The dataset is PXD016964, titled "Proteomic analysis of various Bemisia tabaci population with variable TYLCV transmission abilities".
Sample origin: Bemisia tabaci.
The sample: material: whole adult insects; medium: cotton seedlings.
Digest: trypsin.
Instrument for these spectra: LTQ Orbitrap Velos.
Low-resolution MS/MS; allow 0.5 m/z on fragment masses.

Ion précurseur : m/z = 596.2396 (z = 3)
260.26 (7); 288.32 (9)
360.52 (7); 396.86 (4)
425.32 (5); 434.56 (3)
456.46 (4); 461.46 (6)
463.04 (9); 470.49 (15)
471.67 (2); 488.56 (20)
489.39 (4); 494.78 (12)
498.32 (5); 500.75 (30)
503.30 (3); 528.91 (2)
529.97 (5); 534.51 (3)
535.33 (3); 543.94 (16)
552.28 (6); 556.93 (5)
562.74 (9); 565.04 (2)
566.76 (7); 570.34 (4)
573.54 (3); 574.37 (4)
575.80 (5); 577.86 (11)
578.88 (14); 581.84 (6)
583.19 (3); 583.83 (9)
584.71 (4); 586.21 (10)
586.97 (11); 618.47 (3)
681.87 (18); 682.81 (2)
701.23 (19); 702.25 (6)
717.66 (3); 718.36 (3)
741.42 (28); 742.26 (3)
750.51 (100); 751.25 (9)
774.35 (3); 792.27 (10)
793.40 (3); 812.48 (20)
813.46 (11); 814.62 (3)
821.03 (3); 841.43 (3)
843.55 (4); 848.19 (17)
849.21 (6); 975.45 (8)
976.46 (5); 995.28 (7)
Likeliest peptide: TWHTEHFFC(+45.99)AQC(+45.99)GK
Match confidence: confident
Mods: methylthio (MMTS) blocking on C9 and methylthio (MMTS) blocking on C12
Formula: C78H107N21O20S4
Calculated mass: 1785.6884 Da
Precursor mass error: +4.8 ppm
Intensity explained: 52%
Cleavages seen: 8 of 13
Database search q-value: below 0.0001
Species: Bemisia tabaci
Residues the ladder does not order: T4-E5, A10-K14
Fragment assignments:
260.26 (7) "unassigned"; 288.32 (9) "unassigned"
360.52 (7) "unassigned"; 396.86 (4) "unassigned"
425.32 (5) "unassigned"; 434.56 (3) "unassigned"
456.46 (4) "unassigned"; 461.46 (6) "unassigned"
463.04 (9) "y4-H2O"; 470.49 (15) "b7^2+"
471.67 (2) "unassigned"; 488.56 (20) "unassigned"
489.39 (4) "unassigned"; 494.78 (12) "unassigned"
498.32 (5) "unassigned"; 500.75 (30) "y12^3+"
503.30 (3) "unassigned"; 528.91 (2) "unassigned"
529.97 (5) "unassigned"; 534.51 (3) "unassigned"
535.33 (3) "unassigned"; 543.94 (16) "b8^2+"
552.28 (6) "y5"; 556.93 (5) "unassigned"
562.74 (9) "y13^3+"; 565.04 (2) "unassigned"
566.76 (7) "y9^2+"; 570.34 (4) "unassigned"
573.54 (3) "unassigned"; 574.37 (4) "unassigned"
575.80 (5) "unassigned"; 577.86 (11) "unassigned"
578.88 (14) "unassigned"; 581.84 (6) "unassigned"
583.19 (3) "unassigned"; 583.83 (9) "unassigned"
584.71 (4) "unassigned"; 586.21 (10) "unassigned"
586.97 (11) "unassigned"; 618.47 (3) "unassigned"
681.87 (18) "y11^2+"; 682.81 (2) "unassigned"
701.23 (19) "y6"; 702.25 (6) "y6 iso1"
717.66 (3) "unassigned"; 718.36 (3) "unassigned"
741.42 (28) "y12-H2O^2+"; 742.26 (3) "unassigned"
750.51 (100) "y12^2+"; 751.25 (9) "unassigned"
774.35 (3) "b6-H2O"; 792.27 (10) "b6 or b12^2+"
793.40 (3) "unassigned"; 812.48 (20) "unassigned"
813.46 (11) "unassigned"; 814.62 (3) "unassigned"
821.03 (3) "unassigned"; 841.43 (3) "unassigned"
843.55 (4) "unassigned"; 848.19 (17) "y7"
849.21 (6) "y7 iso1"; 975.45 (8) "unassigned"
976.46 (5) "unassigned"; 995.28 (7) "y8"